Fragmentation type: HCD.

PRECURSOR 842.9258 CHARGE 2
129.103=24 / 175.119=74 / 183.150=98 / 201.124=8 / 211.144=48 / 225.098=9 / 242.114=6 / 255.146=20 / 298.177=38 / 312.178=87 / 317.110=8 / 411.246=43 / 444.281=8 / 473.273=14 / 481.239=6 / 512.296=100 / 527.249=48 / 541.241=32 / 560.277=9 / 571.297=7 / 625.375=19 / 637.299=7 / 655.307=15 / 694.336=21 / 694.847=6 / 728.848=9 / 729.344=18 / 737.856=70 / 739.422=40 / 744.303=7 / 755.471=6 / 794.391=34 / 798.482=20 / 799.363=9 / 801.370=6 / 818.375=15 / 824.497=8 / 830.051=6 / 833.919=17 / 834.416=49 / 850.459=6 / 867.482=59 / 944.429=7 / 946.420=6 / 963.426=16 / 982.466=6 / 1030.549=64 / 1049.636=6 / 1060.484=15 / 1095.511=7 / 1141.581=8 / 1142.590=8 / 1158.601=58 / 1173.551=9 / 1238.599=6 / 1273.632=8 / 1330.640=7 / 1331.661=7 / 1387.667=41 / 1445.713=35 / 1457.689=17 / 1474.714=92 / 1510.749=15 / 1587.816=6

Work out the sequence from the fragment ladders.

The precursor, m/z 842.9258 with charge state 2+, has neutral mass 1683.837 Da.

y ions: C-terminus first, starting mass water plus a proton (19.018):
y1 175.119: +156.101 = R
y2 312.178: +137.059 = H
y3 411.246: +99.068 = V
y4 512.296: +101.050 = T
y5 625.375: +113.079 = L/I
y6 739.422: +114.047 = N
y7 867.482: +128.060 = Q
y8 1030.549: +163.067 = Y
y9 1158.601: +128.052 = Q
y10 1273.632: +115.031 = D
y11 1330.640: +57.008 = G
y12 1387.667: +57.027 = G
y13 1474.714: +87.047 = S
y14 1587.816: +113.102 = L/I
The last y ion falls 97.03 short of MH+, which corresponds to P

Reading the b ions from the N-terminus, with a proton (1.007) as the start:
b2 211.144: +210.137 = maybe L/I + P; order not shown
b3 298.177: +87.033 = S
b 527.249: +229.072 = maybe D + N; order not shown
b 655.307: +128.058 = Q
b 818.375: +163.068 = Y
b 946.420: +128.045 = Q
b 1173.551: +227.131 = maybe A + R, or L/I + N, or Q + V; order not shown

Matched peptide: PLSGGDQYQNITVHR. Calculated mass: 1683.833 Da. These steps cannot tell L from I.

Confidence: 0.99
Peak annotations:
y1 175.119
a2 183.150
int. LS 201.124
b2 211.144
b3 298.177
y2 312.178
int. SGGD 317.110
y3 411.246
y4 512.296
b6 527.249
y9-NH3++ 571.297
y5 625.375
b7-H2O 637.299
b7 655.307
y12++ 694.336
y13-H2O++ 728.848
y13-NH3++ 729.344
y13++ 737.856
y6 739.422
y14++ 794.391
b8 818.375
precursor-H2O++ 833.919
precursor-NH3++ 834.416
y7-NH3 850.459
y7 867.482
b9 946.420
y8 1030.549
b10 1060.484
y9-NH3 1141.581
y9-NH3 M+1 1142.590
y9 1158.601
b11 1173.551
y10 1273.632
y11 1330.640
y12 1387.667
y13-NH3 1457.689
y13 1474.714
b14 1510.749
y14 1587.816